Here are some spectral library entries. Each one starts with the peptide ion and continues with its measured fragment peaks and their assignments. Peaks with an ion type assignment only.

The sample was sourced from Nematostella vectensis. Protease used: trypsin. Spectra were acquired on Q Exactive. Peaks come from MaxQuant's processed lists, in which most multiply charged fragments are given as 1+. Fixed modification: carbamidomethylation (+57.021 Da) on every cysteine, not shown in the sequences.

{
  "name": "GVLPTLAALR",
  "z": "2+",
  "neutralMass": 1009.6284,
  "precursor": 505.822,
  "peaks": [[70.066, 42, "immonium P"], [72.082, 13, "immonium V"], [74.061, 2, "immonium T"], [86.097, 100, "immonium L/I"], [129.102, 20, "a2"], [157.097, 13, "b2"], [171.113, 8, "int. PT-CO"], [175.119, 8, "y1"], [181.097, 2, "int. PT-H2O"], [187.144, 2, "int. TL-CO"], [199.108, 7, "int. PT"], [215.140, 2, "int. TL"], [270.180, 4, "b3"], [359.242, 2, "y3"], [427.778, 3, "y8 2+"], [430.278, 6, "y4"], [543.362, 11, "y5"], [644.410, 13, "y6"], [741.461, 86, "y7"]]
}
Probability: 99%

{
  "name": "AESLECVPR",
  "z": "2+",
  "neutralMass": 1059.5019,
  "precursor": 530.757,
  "peaks": [[84.045, 24, "immonium E-H2O"], [86.097, 100, "immonium L/I"], [102.055, 60, "immonium E"], [133.043, 7, "immonium C(cam)"], [173.092, 95, "a2"], [175.119, 21, "y1"], [201.087, 73, "b2"], [270.108, 22, "b3-H2O"], [272.171, 59, "y2"], [288.119, 22, "b3"], [371.238, 9, "y3"], [660.310, 74, "y5"], [773.397, 11, "y6"], [860.430, 85, "y7"]]
}
Probability: 99%

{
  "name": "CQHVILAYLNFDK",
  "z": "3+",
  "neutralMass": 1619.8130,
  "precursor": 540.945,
  "peaks": [[120.081, 37, "immonium F"], [129.102, 25, "y1-H2O"], [130.086, 7, "y1-NH3"], [133.043, 21, "a1"], [136.076, 90, "immonium Y"], [147.113, 16, "y1"], [157.133, 10, "int. LA-CO"], [185.128, 9, "int. LA"], [207.113, 10, "int. AY-CO"], [228.134, 15, "int. LN"], [235.107, 9, "int. AY"], [237.135, 15, "int. HV"], [262.142, 26, "y2"], [263.115, 9, "b4 2+"], [350.218, 9, "int. HVI"], [377.145, 8, "int. NFD"], [391.198, 11, "y3-H2O"], [409.207, 31, "y3"], [426.155, 69, "b3"], [506.221, 12, "y4-NH3"], [523.250, 56, "y4"], [525.223, 81, "b4"], [610.312, 52, "a5"], [636.335, 62, "y5"], [638.308, 100, "b5"], [751.392, 37, "b6"], [799.398, 66, "y6"], [822.430, 28, "b7"], [870.432, 57, "y7"], [985.499, 10, "b8"]]
}
Probability: 99%